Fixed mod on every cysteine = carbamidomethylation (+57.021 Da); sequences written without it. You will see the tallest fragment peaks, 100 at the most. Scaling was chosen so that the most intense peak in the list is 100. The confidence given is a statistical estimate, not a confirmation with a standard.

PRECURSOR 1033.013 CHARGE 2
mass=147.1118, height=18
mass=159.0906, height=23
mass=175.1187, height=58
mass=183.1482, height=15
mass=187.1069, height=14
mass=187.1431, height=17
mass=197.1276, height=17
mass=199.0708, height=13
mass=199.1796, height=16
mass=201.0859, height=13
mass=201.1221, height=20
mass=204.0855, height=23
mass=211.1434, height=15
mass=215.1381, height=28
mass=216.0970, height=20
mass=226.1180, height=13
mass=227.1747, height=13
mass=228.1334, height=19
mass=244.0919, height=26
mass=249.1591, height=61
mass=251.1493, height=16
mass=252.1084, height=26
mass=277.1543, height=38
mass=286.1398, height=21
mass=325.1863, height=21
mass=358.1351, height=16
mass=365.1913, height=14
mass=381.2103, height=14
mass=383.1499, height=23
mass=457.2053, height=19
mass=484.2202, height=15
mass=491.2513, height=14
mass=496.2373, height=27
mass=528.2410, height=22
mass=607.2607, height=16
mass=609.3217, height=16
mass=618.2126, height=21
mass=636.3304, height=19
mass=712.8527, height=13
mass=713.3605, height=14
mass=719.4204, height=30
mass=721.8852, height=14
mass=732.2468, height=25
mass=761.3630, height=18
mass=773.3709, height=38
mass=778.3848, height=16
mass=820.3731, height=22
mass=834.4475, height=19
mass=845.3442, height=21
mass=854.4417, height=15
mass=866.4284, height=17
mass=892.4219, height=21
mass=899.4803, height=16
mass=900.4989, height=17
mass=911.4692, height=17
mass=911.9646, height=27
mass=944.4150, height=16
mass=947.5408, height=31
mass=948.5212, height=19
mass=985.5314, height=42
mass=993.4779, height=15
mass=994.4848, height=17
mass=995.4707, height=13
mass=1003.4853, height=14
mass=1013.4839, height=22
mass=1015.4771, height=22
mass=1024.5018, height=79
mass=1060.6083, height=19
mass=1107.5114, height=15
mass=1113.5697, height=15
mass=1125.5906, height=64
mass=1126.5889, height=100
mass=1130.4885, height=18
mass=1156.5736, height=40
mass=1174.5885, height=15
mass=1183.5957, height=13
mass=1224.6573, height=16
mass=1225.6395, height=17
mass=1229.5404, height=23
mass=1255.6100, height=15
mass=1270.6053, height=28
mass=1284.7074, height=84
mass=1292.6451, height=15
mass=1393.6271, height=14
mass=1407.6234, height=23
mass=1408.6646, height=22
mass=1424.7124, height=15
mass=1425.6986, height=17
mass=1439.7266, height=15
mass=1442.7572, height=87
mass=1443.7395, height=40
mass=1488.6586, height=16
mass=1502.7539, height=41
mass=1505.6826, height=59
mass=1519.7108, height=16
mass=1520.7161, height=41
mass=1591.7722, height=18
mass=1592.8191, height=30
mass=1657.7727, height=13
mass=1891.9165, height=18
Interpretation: NENVAIHNPFRPWWER [99%]
Theoretical neutral mass: 2064.0078 Da
Observed mass: 2064.011 Da
Order taken from the database: N1-E2, P9-R11, P12-E15
Fragment assignments: 1024.5018 -> parent-NH3++ | 175.1187 -> y1 | 1156.5736 -> y8-NH3 | 773.3709 -> y5 | 1270.6053 -> y9-NH3 | 911.9646 -> y14++ isotope | 244.0919 -> b2 | 159.0906 -> imm. W | 528.2410 -> b5 | 892.4219 -> b8 | 216.0970 -> a2 | 457.2053 -> b4 | 1591.7722 -> y12-NH3 | 761.3630 -> b7-NH3 | 911.4692 -> y14++ | 358.1351 -> b3 | 778.3848 -> b7 | 854.4417 -> y13++ | 1292.6451 -> b11 | 1424.7124 -> y10 | 365.1913 -> internal IHN | 713.3605 -> y10++ isotope | 712.8527 -> y10++

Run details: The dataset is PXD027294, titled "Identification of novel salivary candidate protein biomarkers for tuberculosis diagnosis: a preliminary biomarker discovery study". The sample derives from Homo sapiens. The proteins had been digested by trypsin. Instrument and fragmentation method: Q Exactive, HCD.